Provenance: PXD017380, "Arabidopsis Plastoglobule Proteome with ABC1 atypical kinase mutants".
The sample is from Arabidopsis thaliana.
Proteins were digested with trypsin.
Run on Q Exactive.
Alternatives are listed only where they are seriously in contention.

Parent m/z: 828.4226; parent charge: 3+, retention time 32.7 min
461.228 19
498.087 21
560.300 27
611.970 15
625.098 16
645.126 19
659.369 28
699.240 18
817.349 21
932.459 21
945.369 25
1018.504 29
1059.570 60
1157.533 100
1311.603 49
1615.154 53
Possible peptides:
1. IVYDAGHSANEPGISAELVVANEK	0.90
Modified residues: none | Elemental formula: C108H171N29O38 | Precursor error: +4.8 ppm | Explained intensity: 54% | Backbone bonds with an ion: 6 of 23 | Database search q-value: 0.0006 | Neutral mass: 2482.246 Da
Explained peaks:
461.228 19 y(4)
498.087 21 ?
560.300 27 y(5)
611.970 15 ?
625.098 16 ?
645.126 19 ?
659.369 28 y(6)
699.240 18 ?
817.349 21 ?
932.459 21 ?
945.369 25 ?
1018.504 29 ?
1059.570 60 y(10)
1157.533 100 b(11)
1311.603 49 b(13)
1615.154 53 ?